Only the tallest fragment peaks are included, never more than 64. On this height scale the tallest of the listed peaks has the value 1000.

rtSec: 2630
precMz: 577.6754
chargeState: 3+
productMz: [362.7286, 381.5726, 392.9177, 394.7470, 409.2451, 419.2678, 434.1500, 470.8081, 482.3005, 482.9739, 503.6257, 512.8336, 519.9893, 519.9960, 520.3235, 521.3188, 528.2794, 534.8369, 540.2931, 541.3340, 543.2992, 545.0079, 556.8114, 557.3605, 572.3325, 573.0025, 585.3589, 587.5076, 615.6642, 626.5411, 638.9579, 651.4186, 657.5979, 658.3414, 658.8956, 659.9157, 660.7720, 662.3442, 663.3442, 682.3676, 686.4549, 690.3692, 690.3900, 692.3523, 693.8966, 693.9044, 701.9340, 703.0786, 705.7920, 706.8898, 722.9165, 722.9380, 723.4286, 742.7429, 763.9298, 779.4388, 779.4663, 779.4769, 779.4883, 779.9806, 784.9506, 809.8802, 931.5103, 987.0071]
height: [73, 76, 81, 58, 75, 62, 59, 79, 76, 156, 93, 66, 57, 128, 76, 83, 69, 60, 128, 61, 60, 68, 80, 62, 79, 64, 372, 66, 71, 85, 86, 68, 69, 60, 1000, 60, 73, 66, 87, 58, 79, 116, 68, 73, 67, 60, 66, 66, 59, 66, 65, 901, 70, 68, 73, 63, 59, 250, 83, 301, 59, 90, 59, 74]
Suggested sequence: [+42.0106]-MLKFQTVRGGLRLLG, strong, 90%
Modified residues: acetylation on the N-terminus; Elemental formula: C78H135N23O19S; Bonds covered: 6 of 14; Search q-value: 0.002; Stretches of unproven order: V7-G15
Peak annotations: y12^2+ (658.8956), y13^2+ (722.9380), y11^2+ (585.3589), y14^3+ (519.9960), b5 (690.3692), y14^2+ (779.4883), y9^2+ (470.8081), y13^3+ (482.3005), b12-NH3^2+ (706.8898), b9-H2O^2+ (543.2992)

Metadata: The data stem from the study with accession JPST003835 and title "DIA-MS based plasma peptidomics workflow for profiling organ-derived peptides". The biological material was derived from Mus musculus. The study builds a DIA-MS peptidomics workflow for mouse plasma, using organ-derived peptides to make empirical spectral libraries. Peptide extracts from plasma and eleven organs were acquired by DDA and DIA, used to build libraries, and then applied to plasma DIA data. Measurement was carried out with no protease digestion. Acquisition was done on timsTOF HT.